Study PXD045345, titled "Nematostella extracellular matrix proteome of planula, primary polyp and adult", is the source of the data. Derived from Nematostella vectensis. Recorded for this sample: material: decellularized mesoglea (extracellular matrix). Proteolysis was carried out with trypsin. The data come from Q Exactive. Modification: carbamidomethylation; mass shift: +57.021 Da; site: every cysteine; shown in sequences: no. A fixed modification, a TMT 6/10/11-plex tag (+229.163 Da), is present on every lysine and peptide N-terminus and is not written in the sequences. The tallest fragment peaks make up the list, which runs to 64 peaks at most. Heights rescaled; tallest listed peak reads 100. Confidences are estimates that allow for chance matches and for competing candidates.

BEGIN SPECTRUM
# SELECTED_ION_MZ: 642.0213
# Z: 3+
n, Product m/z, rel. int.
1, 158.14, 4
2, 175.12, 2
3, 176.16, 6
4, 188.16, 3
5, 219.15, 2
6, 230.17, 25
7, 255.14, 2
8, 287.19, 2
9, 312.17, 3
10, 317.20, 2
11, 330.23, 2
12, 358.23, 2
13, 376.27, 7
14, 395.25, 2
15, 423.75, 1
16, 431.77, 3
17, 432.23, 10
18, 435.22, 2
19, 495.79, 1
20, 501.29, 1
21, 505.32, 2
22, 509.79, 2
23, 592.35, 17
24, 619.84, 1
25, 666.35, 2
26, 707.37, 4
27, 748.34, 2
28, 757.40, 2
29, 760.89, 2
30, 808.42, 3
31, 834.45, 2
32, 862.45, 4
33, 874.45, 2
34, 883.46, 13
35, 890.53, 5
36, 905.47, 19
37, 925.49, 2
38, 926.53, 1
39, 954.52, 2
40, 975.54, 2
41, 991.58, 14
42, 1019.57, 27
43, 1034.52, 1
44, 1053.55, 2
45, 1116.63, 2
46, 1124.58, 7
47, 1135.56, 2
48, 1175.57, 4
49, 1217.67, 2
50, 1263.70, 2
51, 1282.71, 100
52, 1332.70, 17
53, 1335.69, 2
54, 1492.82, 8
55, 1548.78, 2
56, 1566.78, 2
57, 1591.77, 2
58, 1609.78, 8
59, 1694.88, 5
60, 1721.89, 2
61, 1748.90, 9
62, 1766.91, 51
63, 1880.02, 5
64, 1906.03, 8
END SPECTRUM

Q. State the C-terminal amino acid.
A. Lysine, written K.

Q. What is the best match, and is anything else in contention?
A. SDKTEPTDSEK [99%]

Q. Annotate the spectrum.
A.
230.17: intact tag
317.20: b1
376.27: y1
395.25: b3²⁺
432.23: b2
501.29: b5-H2O²⁺
505.32: y2
592.35: y3
707.37: y4
808.42: y5
890.53: b4
905.47: y6
991.58: a5
1019.57: b5
1034.52: y7
1116.63: b6
1135.56: y8
1217.67: b7
1332.70: b8
1492.82: y9
1548.78: b10

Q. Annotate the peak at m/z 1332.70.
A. That's b8 at m/z 1332.70, in other words the first 8 residues (SDKTEPTD), charge 1+.

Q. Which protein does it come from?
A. RanBD1 domain-containing protein (NEMVEDRAFT_v1g185023, A7S303), residues 194 to 204.

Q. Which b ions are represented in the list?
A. b1, b2, b3, b4, b5, b6, b7, b8 and b10.

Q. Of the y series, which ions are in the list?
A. y1, y2, y3, y4, y5, y6, y7, y8 and y9.